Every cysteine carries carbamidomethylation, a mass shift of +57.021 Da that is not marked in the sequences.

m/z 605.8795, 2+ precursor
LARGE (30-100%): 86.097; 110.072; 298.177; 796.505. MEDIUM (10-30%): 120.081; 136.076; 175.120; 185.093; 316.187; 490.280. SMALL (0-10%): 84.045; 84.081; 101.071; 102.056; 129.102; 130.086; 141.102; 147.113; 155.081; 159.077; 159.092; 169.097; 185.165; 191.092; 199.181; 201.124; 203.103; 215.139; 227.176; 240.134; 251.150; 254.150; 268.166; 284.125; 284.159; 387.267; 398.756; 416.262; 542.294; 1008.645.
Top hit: TTLVPGLLGALR - good
Elemental formula: C55H99N15O15
Error: -0.0 ppm
Backbone bonds with an ion: 5 of 11
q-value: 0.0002
Protein's organism: Streptomyces rimosus
Observed mass: 1209.744 Da
Residues the ladder does not order: P5-L8, G9-L11
Fragment annotation:
* 175.120 = y1 +R
* 416.262 = y4 +GAL
* 796.505 = y8
* 398.756 = y8(2+)
* 203.103 = b2 +TT
* 316.187 = b3 +L
* 185.093 = b2-H2O
* 298.177 = b3-H2O
* 155.081 = PG internal
* 199.181 = LL-CO internal
* 215.139 = TL internal
* 227.176 = LL internal
* 254.150 = VPG internal
* 268.166 = PGL internal
* 86.097 = immonium L/I

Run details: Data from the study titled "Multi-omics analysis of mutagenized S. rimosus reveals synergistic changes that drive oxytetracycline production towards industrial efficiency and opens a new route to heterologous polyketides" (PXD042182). Species sampled: Streptomyces rimosus subsp. rimosus. Experimental condition: material: cells. Digestion protease: trypsin. MS instrument: Q Exactive HF. Fragment m/z values are singly charged equivalents where a charge could be assigned, and as recorded otherwise.